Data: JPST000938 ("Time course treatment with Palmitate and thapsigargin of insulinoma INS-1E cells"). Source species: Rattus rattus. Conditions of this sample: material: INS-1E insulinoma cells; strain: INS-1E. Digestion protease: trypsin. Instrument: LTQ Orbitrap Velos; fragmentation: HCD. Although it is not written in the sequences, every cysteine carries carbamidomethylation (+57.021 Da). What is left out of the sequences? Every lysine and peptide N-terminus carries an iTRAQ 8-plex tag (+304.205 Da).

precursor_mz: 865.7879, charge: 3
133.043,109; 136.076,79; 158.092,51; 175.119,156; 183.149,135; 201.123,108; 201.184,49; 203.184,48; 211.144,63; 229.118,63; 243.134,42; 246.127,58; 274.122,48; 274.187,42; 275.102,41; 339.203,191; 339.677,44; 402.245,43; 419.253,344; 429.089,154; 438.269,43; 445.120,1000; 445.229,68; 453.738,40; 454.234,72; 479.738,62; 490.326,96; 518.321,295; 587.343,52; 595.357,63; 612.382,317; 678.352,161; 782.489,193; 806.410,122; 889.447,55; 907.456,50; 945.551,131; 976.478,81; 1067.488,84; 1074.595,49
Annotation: 175.119: y(1), 274.187: y(2), 402.245: y(3), 612.382: y(5), 782.489: y(7), 945.551: y(8), 1074.595: y(9), 419.253: b(1), 518.321: b(2), 678.352: b(3), 806.410: b(4), 907.456: b(5), 1067.488: b(6), 158.092: y(1)-NH3, 595.357: y(5)-NH3, 889.447: b(5)-H2O, 490.326: a(2), 183.149: int. LP-CO, 201.123: int. LD-CO, 211.144: int. LP, 229.118: int. LD, 243.134: int. LE, 246.127: int. CL-CO, 274.122: int. CL, 339.203: int. PIQ, 438.269: int. PIQV, 133.043: immonium C(cam), 136.076: immonium Y
Leading candidate: NVCQTCLLDLEYGLPIQVR
Confidence in the match: 99%
Modified residues: only the fixed ones | Chemical formula: C106[13C]7H187N30[15N]O34S2 | Explained intensity: 65% | Backbone bonds with an ion: 13 of 18 | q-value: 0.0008 | From protein: Pre-mRNA-splicing factor RBM22 (Rbm22, Q4V7D7) | Location: 79-97 | Order not fixed by the main ion series: L7-L10, G13-L14, P15-I16